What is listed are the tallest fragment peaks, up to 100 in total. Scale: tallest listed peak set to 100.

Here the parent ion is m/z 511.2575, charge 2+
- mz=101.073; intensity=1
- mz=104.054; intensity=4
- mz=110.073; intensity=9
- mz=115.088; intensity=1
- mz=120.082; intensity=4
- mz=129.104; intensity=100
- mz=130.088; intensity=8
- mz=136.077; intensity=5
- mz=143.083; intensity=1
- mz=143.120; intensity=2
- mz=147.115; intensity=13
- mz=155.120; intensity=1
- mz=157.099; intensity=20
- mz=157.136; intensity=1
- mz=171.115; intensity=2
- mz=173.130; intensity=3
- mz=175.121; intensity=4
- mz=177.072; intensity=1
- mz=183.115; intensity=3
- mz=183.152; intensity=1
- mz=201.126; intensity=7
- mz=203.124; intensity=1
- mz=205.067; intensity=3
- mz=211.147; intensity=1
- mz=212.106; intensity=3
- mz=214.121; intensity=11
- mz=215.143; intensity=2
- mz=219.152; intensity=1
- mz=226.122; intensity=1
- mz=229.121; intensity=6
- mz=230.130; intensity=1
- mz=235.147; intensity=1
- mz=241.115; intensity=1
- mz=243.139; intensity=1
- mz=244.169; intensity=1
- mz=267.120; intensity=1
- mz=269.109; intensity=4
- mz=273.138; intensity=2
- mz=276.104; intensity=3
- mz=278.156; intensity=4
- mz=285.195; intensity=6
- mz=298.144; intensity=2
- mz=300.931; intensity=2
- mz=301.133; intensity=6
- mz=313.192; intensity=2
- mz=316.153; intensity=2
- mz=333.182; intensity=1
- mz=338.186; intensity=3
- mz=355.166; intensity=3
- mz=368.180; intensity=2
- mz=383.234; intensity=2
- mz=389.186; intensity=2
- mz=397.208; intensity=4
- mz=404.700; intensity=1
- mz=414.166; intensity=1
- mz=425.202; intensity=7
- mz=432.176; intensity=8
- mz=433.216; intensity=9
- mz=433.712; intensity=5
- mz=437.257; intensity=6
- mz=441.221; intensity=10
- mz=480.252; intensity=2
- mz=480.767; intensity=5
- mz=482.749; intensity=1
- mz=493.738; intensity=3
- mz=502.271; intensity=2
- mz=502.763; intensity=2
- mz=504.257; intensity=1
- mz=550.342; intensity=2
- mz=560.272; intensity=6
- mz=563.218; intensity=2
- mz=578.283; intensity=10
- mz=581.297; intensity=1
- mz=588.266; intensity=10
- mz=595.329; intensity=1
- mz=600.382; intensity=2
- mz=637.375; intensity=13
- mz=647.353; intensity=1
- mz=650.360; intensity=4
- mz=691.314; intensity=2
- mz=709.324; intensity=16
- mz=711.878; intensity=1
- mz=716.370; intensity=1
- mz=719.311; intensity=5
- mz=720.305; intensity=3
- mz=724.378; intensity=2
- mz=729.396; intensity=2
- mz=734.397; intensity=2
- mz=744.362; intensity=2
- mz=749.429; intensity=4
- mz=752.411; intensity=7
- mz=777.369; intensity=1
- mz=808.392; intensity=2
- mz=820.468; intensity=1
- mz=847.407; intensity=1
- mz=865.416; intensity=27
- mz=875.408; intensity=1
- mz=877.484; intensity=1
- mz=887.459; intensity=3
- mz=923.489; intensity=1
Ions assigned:
147.115,y1
278.156,y2
441.221,y3
578.283,y4
709.324,y5
355.166,y5++
808.392,y6
404.700,y6++
865.416,y7
433.216,y7++
482.749,y8++
157.099,b2
214.121,b3
313.192,b4
581.297,b6
744.362,b7
875.408,b8
130.088,y1-NH3
560.272,y4-H2O
129.104,a2
285.195,a4
847.407,a8
241.115,internal MH-CO
269.109,internal MH
273.138,internal HY-CO
301.133,internal HY
368.180,internal VMH
425.202,internal GVMH
432.176,internal MHY
563.218,internal MHYM
104.054,imm(M)
110.073,imm(H)
136.077,imm(Y)
Rank 1: GVGVMHYMK (0.99)
Molecular formula: C45H72N12O11S2 | Theoretical neutral mass: 1020.4885 Da | Precursor error: +11.7 ppm | Cleavages seen: 8 of 8 | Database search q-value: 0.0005 | Measured neutral mass: 1020.500 Da

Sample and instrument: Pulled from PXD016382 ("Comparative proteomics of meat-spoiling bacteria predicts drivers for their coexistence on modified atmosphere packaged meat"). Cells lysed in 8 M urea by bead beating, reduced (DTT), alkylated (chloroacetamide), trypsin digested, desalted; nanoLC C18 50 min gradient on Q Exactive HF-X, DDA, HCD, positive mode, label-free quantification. Sample conditions: material: bacterial cells; medium: meat simulation medium; time: exponential growth phase. The peptides result from digestion with trypsin. MS instrument: Q Exactive HF-X | fragmentation: HCD.